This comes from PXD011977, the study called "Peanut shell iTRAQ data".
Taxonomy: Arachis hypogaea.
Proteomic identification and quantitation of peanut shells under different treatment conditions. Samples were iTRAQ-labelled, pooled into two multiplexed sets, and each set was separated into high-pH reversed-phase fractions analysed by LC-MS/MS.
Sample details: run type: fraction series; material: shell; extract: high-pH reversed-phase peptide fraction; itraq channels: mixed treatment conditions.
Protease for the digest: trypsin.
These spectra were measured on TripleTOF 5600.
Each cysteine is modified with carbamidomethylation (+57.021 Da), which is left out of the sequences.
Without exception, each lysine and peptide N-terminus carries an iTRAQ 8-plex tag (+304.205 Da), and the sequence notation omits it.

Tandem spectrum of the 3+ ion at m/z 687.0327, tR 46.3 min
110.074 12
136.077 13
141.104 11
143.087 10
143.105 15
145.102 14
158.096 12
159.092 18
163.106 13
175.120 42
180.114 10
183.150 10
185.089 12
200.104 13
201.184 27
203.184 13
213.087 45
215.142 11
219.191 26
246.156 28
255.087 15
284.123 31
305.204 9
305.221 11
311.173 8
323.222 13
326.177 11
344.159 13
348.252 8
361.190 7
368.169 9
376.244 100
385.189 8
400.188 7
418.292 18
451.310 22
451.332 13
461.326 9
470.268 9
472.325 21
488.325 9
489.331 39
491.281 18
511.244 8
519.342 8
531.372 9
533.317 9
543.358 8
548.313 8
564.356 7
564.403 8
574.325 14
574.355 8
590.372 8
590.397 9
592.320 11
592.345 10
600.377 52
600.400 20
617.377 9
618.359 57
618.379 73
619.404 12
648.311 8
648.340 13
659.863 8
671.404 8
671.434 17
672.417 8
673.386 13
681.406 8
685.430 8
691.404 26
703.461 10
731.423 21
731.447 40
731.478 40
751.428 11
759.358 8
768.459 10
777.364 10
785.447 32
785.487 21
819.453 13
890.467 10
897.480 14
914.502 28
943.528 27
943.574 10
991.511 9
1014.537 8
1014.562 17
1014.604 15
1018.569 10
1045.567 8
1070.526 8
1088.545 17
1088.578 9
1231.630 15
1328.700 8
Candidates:
1) AIELPDAMENAGAALIR [0.99]
Chemical formula: C82[13C]7H151N24[15N]O28S | Calculated mass: 2058.1086 Da | Mass error: -15.7 ppm | Bonds covered: 14 of 16
Explained peaks: 175.120 is y1 | 472.325 is y4 | 543.358 is y5 | 600.377 is y6 | 671.404 is y7 | 785.447 is y8 | 914.502 is y9 | 1231.630 is y12 | 376.244 is b1 | 489.331 is b2 | 618.379 is b3 | 731.447 is b4 | 943.528 is b6 | 1014.562 is b7 | 897.480 is y9-NH3 | 348.252 is a1 | 590.372 is a3 | 703.461 is a4 | 284.123 is internal PDA